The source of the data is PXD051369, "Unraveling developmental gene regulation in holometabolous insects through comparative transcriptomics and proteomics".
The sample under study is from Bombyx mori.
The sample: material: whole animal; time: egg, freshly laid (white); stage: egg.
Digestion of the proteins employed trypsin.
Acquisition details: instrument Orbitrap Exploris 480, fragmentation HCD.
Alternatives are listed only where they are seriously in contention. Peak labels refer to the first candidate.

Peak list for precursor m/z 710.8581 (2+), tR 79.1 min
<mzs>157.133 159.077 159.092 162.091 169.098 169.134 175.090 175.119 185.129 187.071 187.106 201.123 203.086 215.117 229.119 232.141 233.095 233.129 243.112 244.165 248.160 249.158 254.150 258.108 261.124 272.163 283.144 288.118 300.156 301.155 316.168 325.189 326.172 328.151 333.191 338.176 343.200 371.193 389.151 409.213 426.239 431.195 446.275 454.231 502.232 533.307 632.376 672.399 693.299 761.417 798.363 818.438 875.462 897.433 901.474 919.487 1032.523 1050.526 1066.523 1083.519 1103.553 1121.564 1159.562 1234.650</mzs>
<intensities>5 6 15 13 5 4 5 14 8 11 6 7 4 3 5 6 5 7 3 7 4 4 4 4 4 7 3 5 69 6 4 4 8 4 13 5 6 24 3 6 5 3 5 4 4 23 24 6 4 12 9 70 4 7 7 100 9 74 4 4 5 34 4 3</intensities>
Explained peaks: {"157.133": "int(LA-CO)", "159.077": "a2", "175.090": "int(AM-CO)", "175.119": "y1", "185.129": "int(LA)", "187.071": "b2", "201.123": "int(SL)", "203.086": "int(AM)", "215.117": "y2-NH3", "229.119": "int(DL)", "232.141": "y2", "233.095": "int(MT)", "272.163": "a3", "288.118": "int(TGE)", "300.156": "b3", "316.168": "int(LAM)", "333.191": "y3", "343.200": "a4", "371.193": "b4", "431.195": "int(DLAM)", "446.275": "y4", "502.232": "b5", "533.307": "y5", "632.376": "y6", "761.417": "y7", "818.438": "y8", "901.474": "y9-H2O", "919.487": "y9", "1032.523": "y10-H2O", "1050.526": "y10", "1103.553": "y11-H2O", "1121.564": "y11", "1234.650": "y12"}
Possible sequences:
1. ADLAMTGEVSLTGR [99%]
Mods: none
Error: -0.8 ppm
Precursor neutral mass: 1419.702 Da
Order taken from the database: A1-D2